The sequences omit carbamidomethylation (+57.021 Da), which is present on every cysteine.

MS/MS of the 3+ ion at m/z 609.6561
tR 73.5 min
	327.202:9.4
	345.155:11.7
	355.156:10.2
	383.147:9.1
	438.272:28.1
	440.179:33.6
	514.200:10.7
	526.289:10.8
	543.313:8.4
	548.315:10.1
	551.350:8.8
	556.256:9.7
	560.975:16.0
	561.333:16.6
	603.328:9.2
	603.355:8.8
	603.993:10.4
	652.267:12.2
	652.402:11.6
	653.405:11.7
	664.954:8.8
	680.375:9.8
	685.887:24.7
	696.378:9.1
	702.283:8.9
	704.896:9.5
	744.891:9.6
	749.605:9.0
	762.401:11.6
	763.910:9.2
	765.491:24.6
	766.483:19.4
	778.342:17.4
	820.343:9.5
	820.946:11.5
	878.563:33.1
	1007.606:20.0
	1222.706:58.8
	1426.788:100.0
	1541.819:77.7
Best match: EGVDGFTNEIITLYKK
ID confidence: secure
Could also be: none
Modified residues: none
Formula: C83H131N19O27
Calculated mass: 1825.9462 Da
Matched intensity: 62%
From protein: Thioredoxin-like (SAMN05444388_1257, A0A1M5W811)
Observed mass: 1825.946 Da
Order taken from the database: E1-G2, G5-F6, Y14-K16
Assignments:
438.27  y3
551.35  y4
652.40  y5
765.49  y6
878.56  y7
1007.61  y8
561.33  y9^2+
1222.71  y10
1426.79  y12
1541.82  y13
820.95  y14^2+
820.34  b8
704.90  y12-H2O^2+
762.40  y13-H2O^2+
440.18  b5-H2O

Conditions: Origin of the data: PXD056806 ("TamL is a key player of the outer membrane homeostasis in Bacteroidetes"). The sample analysed here came from Flavobacterium johnsoniae. Sample details: medium: CYE medium. The proteins were cleaved with trypsin. The experiment used timsTOF Pro as its mass spectrometer.